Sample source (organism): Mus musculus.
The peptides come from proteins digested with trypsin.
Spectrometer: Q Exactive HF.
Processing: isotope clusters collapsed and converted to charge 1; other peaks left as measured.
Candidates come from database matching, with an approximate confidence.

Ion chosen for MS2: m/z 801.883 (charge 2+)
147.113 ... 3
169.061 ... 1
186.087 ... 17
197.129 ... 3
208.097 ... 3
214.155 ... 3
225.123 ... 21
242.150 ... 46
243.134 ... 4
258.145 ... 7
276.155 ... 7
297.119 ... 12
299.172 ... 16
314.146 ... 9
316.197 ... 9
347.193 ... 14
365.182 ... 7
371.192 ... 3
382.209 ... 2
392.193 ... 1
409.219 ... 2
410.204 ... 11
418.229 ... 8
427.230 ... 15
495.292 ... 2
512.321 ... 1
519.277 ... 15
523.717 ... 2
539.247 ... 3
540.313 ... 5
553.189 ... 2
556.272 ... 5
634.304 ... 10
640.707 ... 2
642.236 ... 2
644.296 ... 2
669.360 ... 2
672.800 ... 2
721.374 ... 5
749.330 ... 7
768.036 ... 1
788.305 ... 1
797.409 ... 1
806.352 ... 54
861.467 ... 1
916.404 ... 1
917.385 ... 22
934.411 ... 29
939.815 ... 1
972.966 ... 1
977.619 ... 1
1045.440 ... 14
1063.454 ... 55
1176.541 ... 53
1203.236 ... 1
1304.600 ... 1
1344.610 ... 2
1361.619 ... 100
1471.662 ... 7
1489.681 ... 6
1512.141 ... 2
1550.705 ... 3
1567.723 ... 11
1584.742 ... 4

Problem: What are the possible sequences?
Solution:
- LQGQLEQGDDTAAEK [almost certain, 99%]

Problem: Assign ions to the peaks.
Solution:
m/z 1361.619: y13
m/z 1063.454: y10
m/z 806.352: y8
m/z 1176.541: y11
m/z 242.150: b2
m/z 934.411: y9
m/z 917.385: y9-NH3
m/z 225.123: b2-NH3
m/z 186.087: internal QG
m/z 299.172: b3
m/z 427.230: b4
m/z 519.277: y5
m/z 347.193: y3
m/z 1045.440: y10-H2O
m/z 410.204: b4-NH3
m/z 634.304: y6
m/z 314.146: internal QGQ
m/z 418.229: y4
m/z 749.330: y7
m/z 1471.662: y14-H2O
m/z 276.155: y2
m/z 258.145: y2-H2O
m/z 1489.681: y14
m/z 540.313: b5
m/z 243.134: internal LE
m/z 147.113: y1
m/z 371.192: internal QLE
m/z 214.155: a2
m/z 409.219: b4-H2O
m/z 523.717: y10-NH3²⁺
m/z 669.360: b6
m/z 672.800: y13-NH3²⁺
m/z 1304.600: y12
m/z 797.409: b7
m/z 916.404: y9-H2O
m/z 512.321: a5

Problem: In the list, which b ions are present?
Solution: b2, b3, b4, b5, b6 and b7.

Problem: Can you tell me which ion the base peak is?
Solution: Ion y13 is the peak at m/z 1361.619: the last 13 residues (GQLEQGDDTAAEK), charge 1+.

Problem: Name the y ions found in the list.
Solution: y1, y2, y3, y4, y5, y6, y7, y8, y9, y10, y11, y12, y13 and y14.

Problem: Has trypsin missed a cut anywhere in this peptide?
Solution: No missed sites.